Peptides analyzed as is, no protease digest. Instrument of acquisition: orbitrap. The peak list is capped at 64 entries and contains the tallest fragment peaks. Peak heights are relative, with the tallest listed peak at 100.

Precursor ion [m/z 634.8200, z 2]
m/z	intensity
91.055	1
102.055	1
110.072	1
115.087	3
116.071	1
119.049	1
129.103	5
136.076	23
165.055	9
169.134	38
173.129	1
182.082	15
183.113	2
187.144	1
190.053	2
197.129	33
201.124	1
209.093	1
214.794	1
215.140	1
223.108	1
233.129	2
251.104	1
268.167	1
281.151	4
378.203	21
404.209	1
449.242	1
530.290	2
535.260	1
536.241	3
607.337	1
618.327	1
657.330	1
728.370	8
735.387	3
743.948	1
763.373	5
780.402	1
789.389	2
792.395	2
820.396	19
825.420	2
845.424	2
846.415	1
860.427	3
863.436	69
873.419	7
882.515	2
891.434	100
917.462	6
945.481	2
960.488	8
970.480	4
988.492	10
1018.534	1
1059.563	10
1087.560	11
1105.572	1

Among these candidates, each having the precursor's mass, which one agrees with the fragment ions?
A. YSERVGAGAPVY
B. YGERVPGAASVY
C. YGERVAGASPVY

A

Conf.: almost certain
Peak labels:
* 182.082 = y1
* 281.151 = y2
* 378.203 = y3
* 449.242 = y4
* 1018.534 = y10
* 1105.572 = y11
* 251.104 = b2
* 536.241 = b4
* 763.373 = b7
* 820.396 = b8
* 891.434 = b9
* 988.492 = b10
* 1087.560 = b11
* 873.419 = b9-H2O
* 970.480 = b10-H2O
* 223.108 = a2
* 863.436 = a9
* 960.488 = a10
* 1059.563 = a11
* 169.134 = internal-PV-CO
* 197.129 = internal-PV
* 268.167 = internal-APV
* 102.055 = imm(E)
* 136.076 = imm(Y)